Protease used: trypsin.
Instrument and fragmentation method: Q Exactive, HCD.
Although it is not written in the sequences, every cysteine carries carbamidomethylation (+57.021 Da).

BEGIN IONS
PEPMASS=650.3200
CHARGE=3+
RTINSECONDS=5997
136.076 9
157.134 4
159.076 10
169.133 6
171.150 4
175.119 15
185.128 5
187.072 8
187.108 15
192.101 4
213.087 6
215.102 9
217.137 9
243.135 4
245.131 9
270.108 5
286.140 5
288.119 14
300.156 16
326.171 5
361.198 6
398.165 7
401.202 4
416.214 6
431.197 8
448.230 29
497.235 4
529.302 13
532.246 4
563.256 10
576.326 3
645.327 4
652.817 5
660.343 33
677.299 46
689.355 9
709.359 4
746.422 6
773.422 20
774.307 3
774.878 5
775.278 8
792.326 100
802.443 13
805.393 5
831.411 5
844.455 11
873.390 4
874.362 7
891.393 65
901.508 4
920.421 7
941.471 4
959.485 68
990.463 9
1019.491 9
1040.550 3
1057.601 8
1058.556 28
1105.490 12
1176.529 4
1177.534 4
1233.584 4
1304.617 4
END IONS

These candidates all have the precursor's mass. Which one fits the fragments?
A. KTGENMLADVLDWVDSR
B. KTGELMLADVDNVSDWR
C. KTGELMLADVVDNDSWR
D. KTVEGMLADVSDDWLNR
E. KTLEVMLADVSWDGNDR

C, i.e. KTGELMLADVVDNDSWR. Ion matches (b and y): 2 for A, 14 for B, 17 for C, 1 for D and 1 for E.

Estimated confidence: 0.99
What each peak is: 157.13 int(LA-CO) | 159.08 int(TG) | 175.12 y1 | 185.13 int(LA) | 187.07 int(GE) | 187.11 int(DV-CO) | 215.10 int(DV) | 217.14 int(LM-CO) | 243.14 int(EL) | 245.13 int(LM) | 270.11 int(TGE-H2O) | 286.14 int(ADV) | 288.12 int(TGE) | 300.16 int(GEL) | 361.20 y2 | 401.20 int(TGEL) | 416.21 b4 | 431.20 int(GELM) | 448.23 y3 | 529.30 b5 | 563.26 y4 | 660.34 b6 | 677.30 y5 | 773.42 b7 | 792.33 y6 | 844.46 b8 | 873.39 y7-H2O | 874.36 y7-NH3 | 891.39 y7 | 941.47 b9-H2O | 959.49 b9 | 990.46 y8 | 1040.55 b10-H2O | 1058.56 b10 | 1105.49 y9 | 1176.53 y10 | 1177.53 y10 13C